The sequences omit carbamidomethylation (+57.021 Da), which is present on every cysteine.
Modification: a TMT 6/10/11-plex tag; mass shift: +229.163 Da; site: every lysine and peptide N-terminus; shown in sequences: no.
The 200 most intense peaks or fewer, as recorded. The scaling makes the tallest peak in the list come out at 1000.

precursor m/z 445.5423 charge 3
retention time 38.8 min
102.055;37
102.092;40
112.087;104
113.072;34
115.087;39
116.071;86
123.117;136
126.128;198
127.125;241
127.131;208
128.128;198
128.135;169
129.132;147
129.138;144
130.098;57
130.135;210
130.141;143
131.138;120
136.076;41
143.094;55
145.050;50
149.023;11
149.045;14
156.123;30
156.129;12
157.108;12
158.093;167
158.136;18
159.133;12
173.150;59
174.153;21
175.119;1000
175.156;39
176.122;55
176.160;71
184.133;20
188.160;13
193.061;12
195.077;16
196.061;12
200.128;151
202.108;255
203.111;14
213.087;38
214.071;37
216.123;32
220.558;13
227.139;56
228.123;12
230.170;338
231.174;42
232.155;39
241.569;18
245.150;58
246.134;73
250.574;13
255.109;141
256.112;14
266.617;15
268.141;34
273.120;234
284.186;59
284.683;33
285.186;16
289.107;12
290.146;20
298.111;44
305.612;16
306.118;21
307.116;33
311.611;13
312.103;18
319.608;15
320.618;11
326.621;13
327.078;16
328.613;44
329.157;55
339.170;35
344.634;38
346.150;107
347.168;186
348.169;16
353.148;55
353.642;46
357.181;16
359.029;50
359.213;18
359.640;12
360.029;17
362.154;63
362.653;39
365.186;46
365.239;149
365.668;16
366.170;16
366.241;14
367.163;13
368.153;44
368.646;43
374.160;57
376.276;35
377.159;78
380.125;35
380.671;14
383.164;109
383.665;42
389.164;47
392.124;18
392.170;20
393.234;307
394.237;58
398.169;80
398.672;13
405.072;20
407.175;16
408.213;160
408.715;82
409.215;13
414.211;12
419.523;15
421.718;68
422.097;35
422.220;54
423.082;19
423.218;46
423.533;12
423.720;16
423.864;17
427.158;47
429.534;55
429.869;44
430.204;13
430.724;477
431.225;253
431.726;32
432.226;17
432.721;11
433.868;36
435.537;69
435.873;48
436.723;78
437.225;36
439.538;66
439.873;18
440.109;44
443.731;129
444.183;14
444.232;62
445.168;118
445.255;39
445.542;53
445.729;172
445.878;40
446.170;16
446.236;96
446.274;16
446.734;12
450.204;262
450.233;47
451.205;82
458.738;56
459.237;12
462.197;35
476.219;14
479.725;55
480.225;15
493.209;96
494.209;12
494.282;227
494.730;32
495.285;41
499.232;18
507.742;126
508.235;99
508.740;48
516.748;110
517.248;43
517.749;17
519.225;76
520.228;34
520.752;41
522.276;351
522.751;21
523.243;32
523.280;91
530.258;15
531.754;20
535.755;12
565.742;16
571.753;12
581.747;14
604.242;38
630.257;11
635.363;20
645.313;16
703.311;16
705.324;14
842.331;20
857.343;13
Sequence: YEISIDGDR plus a calcium ion in place of two protons (+37.947 Da), site not determined
Posterior probability: 0.90
Protein: Titin (Ttn, A2ASS6); Species: Mus musculus; Neutral mass: 1333.605 Da
Peak identities: 102.055: imm(E) | 112.087: imm(R-NH3) | 126.128: reporter ion | 127.125: reporter ion | 127.131: reporter ion | 128.128: reporter ion | 128.135: reporter ion | 129.132: reporter ion | 129.138: reporter ion | 130.135: reporter ion | 130.141: reporter ion | 131.138: reporter ion | 136.076: imm(Y) | 157.108: y(1)-H2O | 158.093: y(1)-NH3 | 175.119: y(1) | 176.122: y(1) isotope | 230.170: whole tag | 231.174: whole tag isotope | 241.569: y(4)-H2O(2+) | 250.574: y(4)(2+) | 273.120: y(2)-NH3 | 290.146: y(2) | 298.111: y(5)-H2O(2+) | 307.116: y(5)(2+) | 329.157: y(3)-H2O | 347.168: y(3) | 348.169: y(3) isotope | 365.239: a(1) | 366.241: a(1) isotope | 393.234: b(1) | 394.237: b(1) isotope | 398.169: y(7)-H2O(2+) | 398.672: y(7)-H2O(2+) isotope | 407.175: y(7)(2+) | 439.538: p-H2O(3+) | 439.873: p-H2O(3+) isotope | 445.542: p(3+) | 445.878: p(3+) isotope | 494.282: a(2) | 495.285: a(2) isotope | 522.276: b(2) | 523.280: b(2) isotope | 635.363: b(3)

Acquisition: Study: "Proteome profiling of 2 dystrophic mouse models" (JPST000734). Origin (species): Mus musculus. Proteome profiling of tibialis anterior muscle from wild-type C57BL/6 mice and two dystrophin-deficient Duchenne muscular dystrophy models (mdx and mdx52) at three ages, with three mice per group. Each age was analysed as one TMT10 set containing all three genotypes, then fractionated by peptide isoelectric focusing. Experimental condition: strain: C57BL/6 background; material: tibialis anterior muscle; health: mixed: healthy and Duchenne muscular dystrophy models; time: 80 weeks of age; multiplexed genotypes: wild type, mdx, mdx52 (3 mice each); fraction: IEF fraction 16. The digest was prepared with trypsin. Fragment spectra were generated by HCD and measured on Q Exactive.